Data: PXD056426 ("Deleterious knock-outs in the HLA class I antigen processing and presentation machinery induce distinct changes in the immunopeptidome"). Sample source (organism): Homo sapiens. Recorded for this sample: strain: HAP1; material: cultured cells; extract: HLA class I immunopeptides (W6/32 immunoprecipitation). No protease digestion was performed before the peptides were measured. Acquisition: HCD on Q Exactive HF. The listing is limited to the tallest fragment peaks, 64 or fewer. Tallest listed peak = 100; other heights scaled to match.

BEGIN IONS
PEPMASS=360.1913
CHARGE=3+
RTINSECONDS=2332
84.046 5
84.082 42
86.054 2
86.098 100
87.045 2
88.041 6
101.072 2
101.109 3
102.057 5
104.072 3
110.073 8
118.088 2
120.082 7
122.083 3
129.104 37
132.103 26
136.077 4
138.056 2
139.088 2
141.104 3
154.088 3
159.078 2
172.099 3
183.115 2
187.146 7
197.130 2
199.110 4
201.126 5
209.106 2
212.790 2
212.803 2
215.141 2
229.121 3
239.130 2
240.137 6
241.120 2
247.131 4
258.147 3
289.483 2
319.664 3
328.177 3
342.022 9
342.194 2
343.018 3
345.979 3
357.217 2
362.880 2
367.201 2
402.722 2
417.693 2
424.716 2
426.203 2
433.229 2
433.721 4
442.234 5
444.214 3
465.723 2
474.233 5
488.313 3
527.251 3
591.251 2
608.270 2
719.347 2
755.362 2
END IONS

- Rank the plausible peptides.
  KEEGM[+15.9949]KIDL
Confidence in the match: 0.99
Other possibilities: none found

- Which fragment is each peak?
  84.046,imm E-H2O
84.082,imm K-NH3
86.098,imm L/I
88.041,imm D
101.109,a1+
102.057,imm E
132.103,y1+
229.121,y2-H2O+
240.137,b2-H2O+
241.120,b2-NH3+
247.131,y2+
258.147,b2+
357.217,KID internal
426.203,b4-H2O+
444.214,b4+
465.723,b8-NH3++
474.233,b8++
488.313,y4+
527.251,b5-CH4SO+
591.251,b5+
719.347,b6+

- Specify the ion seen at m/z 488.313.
  m/z 488.313 = y4+; the last 4 residues (KIDL), charge 1+.

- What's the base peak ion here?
  Ion imm L/I is the peak at m/z 86.098: the immonium ion of leucine or isoleucine.